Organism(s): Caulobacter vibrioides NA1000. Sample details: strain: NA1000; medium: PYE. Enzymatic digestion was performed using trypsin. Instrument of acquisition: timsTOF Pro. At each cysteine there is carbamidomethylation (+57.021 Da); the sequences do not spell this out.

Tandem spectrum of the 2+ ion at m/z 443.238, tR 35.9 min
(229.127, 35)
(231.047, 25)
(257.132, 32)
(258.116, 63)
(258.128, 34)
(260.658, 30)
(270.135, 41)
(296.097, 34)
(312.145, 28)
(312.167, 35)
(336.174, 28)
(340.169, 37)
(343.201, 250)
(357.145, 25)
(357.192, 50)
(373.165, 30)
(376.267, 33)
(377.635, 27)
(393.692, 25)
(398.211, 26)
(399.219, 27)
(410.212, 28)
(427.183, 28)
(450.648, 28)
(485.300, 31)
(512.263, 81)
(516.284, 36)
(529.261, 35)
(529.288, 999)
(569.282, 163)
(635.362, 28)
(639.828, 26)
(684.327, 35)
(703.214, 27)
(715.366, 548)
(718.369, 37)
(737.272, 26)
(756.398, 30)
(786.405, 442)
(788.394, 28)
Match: VAWWAPR [80%] / anything else [20%]
Measured neutral mass: 884.461 Da
Peak labels:
| m/z | ion |
|---|---|
| 357.19 | b3 |
| 373.17 | internal WW |
| 512.26 | y4-NH3 |
| 529.29 | y4 |
| 715.37 | y5 |
| 786.41 | y6 |